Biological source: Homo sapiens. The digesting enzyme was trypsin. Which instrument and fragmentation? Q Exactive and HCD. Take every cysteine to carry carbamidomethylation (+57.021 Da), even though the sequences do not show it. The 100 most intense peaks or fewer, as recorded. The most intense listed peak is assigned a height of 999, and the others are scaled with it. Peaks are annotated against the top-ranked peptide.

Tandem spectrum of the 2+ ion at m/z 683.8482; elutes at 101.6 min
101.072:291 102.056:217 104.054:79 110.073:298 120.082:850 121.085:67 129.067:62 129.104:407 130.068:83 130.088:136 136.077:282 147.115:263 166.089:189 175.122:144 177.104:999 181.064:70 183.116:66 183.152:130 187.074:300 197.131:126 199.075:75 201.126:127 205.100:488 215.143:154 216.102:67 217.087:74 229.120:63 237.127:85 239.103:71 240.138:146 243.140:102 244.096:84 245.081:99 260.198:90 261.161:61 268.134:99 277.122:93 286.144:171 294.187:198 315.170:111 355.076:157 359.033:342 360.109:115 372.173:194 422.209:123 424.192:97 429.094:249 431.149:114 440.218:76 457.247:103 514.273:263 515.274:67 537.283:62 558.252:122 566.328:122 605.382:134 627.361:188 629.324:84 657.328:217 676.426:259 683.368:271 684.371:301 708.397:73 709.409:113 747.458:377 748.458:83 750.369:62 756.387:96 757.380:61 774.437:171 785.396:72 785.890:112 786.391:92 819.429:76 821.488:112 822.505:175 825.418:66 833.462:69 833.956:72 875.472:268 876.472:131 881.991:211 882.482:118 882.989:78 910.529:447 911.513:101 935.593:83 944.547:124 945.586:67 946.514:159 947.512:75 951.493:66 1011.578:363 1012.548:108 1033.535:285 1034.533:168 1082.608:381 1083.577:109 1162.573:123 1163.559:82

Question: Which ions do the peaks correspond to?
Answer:
- y1, 147.115
- y2, 294.187
- y3, 457.247
- y4, 514.273
- y5, 627.361
- y6, 774.437
- y7, 875.472
- y8, 946.514
- y9, 1033.535
- y10, 1162.573
- b2, 205.100
- y1-H2O, 129.104
- y1-NH3, 130.088
- y3-NH3, 440.218
- y6-NH3, 757.380
- a2, 177.104
- E immonium, 102.056
- F immonium, 120.082
- Y immonium, 136.077
- F immonium isotope, 121.085
- y4 isotope, 515.274
- y7 isotope, 876.472
- y8 isotope, 947.512
- y9 isotope, 1034.533

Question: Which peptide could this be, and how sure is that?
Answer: GFESATFLGYFK
Probability correct: 0.99